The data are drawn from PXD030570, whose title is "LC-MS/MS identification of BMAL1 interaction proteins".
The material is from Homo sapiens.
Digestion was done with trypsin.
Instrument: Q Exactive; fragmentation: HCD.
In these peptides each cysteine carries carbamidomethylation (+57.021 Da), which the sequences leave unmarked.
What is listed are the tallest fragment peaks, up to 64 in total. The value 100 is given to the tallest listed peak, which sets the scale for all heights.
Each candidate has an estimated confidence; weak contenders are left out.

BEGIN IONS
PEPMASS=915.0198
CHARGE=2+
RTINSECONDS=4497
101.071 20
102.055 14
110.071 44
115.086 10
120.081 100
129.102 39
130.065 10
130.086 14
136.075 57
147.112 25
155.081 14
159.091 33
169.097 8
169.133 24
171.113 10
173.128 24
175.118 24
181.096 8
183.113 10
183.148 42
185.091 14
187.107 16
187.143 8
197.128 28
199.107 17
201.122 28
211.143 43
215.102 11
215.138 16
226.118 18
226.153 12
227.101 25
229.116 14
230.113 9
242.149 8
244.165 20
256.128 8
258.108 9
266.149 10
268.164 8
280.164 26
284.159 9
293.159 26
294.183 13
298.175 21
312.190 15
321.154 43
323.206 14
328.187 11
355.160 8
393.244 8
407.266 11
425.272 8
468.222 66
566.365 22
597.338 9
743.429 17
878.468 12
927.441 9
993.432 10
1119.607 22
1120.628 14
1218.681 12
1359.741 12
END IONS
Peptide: LPLTWVLQNQQTFLK (0.95)
Modifications: none; Protein's organism: Homo sapiens
Matched peaks:
y1+: 147.112
y3+: 407.266
y7+: 878.468
y9+: 1119.607
y10+: 1218.681
b2+: 211.143
b4+: 425.272
y1-H2O+: 129.102
y1-NH3+: 130.086
a2+: 183.148
internal PLT: 312.190
internal PLTWV: 597.338
immonium Q: 101.071
immonium F: 120.081
immonium W: 159.091